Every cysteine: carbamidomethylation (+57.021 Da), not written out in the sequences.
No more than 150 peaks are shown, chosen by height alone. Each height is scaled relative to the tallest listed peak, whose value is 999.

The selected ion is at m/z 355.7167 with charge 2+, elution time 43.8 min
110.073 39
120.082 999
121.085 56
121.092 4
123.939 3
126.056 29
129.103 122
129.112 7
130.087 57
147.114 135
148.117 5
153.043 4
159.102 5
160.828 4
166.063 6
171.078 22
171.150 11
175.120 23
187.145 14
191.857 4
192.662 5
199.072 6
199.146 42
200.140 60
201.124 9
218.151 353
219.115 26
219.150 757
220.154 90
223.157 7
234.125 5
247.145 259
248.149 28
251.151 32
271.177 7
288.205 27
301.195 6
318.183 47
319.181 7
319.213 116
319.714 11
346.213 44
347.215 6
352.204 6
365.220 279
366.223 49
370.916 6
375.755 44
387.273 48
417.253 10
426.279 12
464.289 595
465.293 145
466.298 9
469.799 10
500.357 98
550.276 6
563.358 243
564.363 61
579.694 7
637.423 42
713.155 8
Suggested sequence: FVVFAK
Estimated confidence: 99%
Formula: C37H55N7O7
Calculated mass: 709.4163 Da
Precursor error: +3.6 ppm
Explained intensity: 87%
Bond coverage: 5 of 5
Precursor neutral mass: 709.419 Da
Fragment assignments: 120.082 immonium F; 121.085 immonium F iso1; 129.103 y1-H2O; 130.087 y1-NH3; 147.114 y1; 148.117 y1 iso1; 171.150 VV-CO internal; 199.146 VV internal; 200.140 y2-H2O; 201.124 y2-NH3; 218.151 y2; 219.115 FA internal; 219.150 a2; 220.154 a2 iso1; 247.145 b2; 248.149 b2 iso1; 318.183 VFA internal; 346.213 b3; 347.215 b3 iso1; 365.220 y3; 366.223 y3 iso1; 417.253 VVFA internal; 464.289 y4; 465.293 y4 iso1; 466.298 y4 iso2; 563.358 y5; 564.363 y5 iso1

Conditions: Taxon: Homo sapiens. Proteins were proteolysed with trypsin. Ion dissociation was performed by HCD.